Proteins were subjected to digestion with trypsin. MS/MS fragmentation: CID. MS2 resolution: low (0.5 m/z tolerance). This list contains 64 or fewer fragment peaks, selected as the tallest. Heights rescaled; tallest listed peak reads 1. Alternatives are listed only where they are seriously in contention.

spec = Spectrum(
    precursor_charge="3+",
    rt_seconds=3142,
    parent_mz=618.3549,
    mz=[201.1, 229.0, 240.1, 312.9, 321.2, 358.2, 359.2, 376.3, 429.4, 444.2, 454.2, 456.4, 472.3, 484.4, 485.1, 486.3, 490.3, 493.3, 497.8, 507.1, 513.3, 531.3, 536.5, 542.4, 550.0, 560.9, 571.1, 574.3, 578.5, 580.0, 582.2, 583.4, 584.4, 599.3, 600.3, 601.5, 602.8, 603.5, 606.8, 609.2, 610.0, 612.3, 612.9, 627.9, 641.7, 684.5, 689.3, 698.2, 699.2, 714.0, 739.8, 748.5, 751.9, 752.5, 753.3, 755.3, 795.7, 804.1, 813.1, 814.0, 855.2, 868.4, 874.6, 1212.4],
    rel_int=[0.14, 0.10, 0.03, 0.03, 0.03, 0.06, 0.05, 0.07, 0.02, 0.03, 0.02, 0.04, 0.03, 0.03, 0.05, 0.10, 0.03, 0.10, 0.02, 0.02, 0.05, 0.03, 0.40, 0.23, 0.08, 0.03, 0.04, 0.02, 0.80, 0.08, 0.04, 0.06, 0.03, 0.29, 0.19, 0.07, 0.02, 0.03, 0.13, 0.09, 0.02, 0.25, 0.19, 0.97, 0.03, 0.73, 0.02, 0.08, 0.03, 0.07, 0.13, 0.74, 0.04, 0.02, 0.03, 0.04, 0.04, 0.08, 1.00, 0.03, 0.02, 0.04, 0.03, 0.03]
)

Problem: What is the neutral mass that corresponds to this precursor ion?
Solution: M = (m/z − 1.00728) × 3 = 1852.043 Da.

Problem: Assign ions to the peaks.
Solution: a2 = 201.1, b2 = 229.0, b3 = 358.2, b4 = 486.3, y8 2+ = 493.3, y4 = 513.3, y14-H2O 3+ = 536.5, y14 3+ = 542.4, y10 2+ = 578.5, y15 3+ = 580.0, b5-NH3 = 582.2, b5 = 599.3, b11 2+ = 606.8, prec-H2O 3+ = 612.3, y11 2+ = 627.9, y12 2+ = 684.5, b6 = 698.2, b6 13C = 699.2, y13-H2O 2+ or y13-NH3 2+ = 739.8, y13 2+ = 748.5, b7 = 755.3, y14 2+ = 813.1, b8 = 868.4, b11 = 1212.4

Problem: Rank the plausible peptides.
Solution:
1) DLEQIVGLQTDKPLKR 99%